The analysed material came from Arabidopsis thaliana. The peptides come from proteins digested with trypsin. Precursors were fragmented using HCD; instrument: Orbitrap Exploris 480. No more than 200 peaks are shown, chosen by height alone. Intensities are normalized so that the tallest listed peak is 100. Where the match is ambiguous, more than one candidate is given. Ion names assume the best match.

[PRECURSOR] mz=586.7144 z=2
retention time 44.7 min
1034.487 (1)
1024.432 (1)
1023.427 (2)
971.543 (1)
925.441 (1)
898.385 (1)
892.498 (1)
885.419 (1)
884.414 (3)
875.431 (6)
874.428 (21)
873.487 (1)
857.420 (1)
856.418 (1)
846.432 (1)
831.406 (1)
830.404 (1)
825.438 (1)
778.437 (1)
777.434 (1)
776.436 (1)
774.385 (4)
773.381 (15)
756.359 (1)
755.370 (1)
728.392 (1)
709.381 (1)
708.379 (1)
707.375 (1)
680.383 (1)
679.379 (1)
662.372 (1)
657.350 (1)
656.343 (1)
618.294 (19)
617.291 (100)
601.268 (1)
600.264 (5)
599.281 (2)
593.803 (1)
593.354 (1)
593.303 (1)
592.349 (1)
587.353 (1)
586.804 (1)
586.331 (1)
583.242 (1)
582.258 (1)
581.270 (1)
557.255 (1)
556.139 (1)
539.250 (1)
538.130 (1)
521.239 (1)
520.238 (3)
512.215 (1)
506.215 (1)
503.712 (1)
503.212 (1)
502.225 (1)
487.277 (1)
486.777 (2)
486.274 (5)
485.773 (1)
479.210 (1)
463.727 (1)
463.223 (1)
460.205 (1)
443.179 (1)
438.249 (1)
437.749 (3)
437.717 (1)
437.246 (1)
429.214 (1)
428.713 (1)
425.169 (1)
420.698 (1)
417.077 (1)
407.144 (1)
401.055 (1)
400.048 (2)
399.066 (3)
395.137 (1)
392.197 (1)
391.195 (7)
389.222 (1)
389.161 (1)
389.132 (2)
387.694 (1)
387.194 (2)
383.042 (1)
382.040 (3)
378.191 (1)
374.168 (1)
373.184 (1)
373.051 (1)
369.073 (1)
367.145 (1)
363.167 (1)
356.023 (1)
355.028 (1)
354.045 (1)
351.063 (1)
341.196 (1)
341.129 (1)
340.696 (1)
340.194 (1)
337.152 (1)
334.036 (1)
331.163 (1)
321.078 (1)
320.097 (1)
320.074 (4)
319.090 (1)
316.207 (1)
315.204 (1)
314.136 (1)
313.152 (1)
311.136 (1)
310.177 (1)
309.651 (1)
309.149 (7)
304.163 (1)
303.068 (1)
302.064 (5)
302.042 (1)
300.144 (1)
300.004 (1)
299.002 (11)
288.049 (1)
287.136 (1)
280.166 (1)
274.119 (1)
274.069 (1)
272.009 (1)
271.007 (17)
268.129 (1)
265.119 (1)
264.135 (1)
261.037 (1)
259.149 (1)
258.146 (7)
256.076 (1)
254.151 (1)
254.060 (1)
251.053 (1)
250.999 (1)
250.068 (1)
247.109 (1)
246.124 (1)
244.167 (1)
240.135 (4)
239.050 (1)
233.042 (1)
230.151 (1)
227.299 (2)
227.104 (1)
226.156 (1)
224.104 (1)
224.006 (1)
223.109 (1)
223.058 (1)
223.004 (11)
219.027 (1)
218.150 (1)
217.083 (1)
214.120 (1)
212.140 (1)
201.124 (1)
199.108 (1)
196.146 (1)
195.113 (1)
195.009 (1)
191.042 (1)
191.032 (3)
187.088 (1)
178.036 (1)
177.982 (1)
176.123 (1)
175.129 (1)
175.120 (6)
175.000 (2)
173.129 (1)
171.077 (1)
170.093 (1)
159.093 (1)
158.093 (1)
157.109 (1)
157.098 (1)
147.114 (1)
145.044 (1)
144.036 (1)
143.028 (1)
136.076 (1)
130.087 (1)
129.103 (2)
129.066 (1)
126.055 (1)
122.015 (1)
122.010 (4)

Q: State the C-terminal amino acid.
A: R = arginine.

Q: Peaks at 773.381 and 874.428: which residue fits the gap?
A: The two peaks differ by 101.047; this matches threonine (T), residue mass 101.048.

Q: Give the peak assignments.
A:
m/z 175.120: y1+
m/z 304.163: y2+
m/z 391.195: y3+
m/z 520.238: y4+
m/z 617.291: y5+
m/z 309.149: y5++
m/z 773.381: y6+
m/z 387.194: y6++
m/z 874.428: y7+
m/z 437.717: y7++
m/z 1023.427: y8+
m/z 512.215: y8++
m/z 299.002: b2+
m/z 400.048: b3+
m/z 556.139: b4+
m/z 157.109: y1-H2O+
m/z 158.093: y1-NH3+
m/z 287.136: y2-NH3+
m/z 373.184: y3-H2O+
m/z 374.168: y3-NH3+
m/z 502.225: y4-H2O+
m/z 503.212: y4-NH3+
m/z 599.281: y5-H2O+
m/z 600.264: y5-NH3+
m/z 300.144: y5-H2O++
m/z 755.370: y6-H2O+
m/z 756.359: y6-NH3+
m/z 378.191: y6-H2O++
m/z 856.418: y7-H2O+
m/z 428.713: y7-H2O++
m/z 382.040: b3-H2O+
m/z 538.130: b4-H2O+
m/z 122.010: a1+
m/z 271.007: a2+
m/z 199.108: int PE-CO
m/z 217.083: int ES
m/z 223.058: int C[Methylthio]T-CO
m/z 226.156: int K[Formyl]P-CO
m/z 227.104: int PE
m/z 230.151: int TK[Formyl]-CO
m/z 233.042: int C[Methylthio]T-H2O
m/z 240.135: int TK[Formyl]-H2O
m/z 251.053: int C[Methylthio]T
m/z 254.151: int K[Formyl]P
m/z 258.146: int TK[Formyl]
m/z 314.136: int PES
m/z 389.132: int C[Methylthio]TK[Formyl]-H2O
m/z 407.144: int C[Methylthio]TK[Formyl]
m/z 443.179: int PESE
m/z 176.123: y1+ isotope
m/z 259.149: int TK[Formyl] isotope
m/z 272.009: a2+ isotope
m/z 300.004: b2+ isotope
m/z 309.651: y5++ isotope
m/z 383.042: b3-H2O+ isotope
m/z 387.694: y6++ isotope
m/z 392.197: y3+ isotope
m/z 401.055: b3+ isotope
m/z 429.214: y7-H2O++ isotope
m/z 521.239: y4+ isotope
m/z 601.268: y5-NH3+ isotope
m/z 618.294: y5+ isotope
m/z 774.385: y6+ isotope
m/z 857.420: y7-H2O+ isotope
m/z 875.431: y7+ isotope
m/z 1024.432: y8+ isotope

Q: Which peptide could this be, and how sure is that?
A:
- C[Methylthio]C[Methylthio]TK[Formyl]PESER: fairly high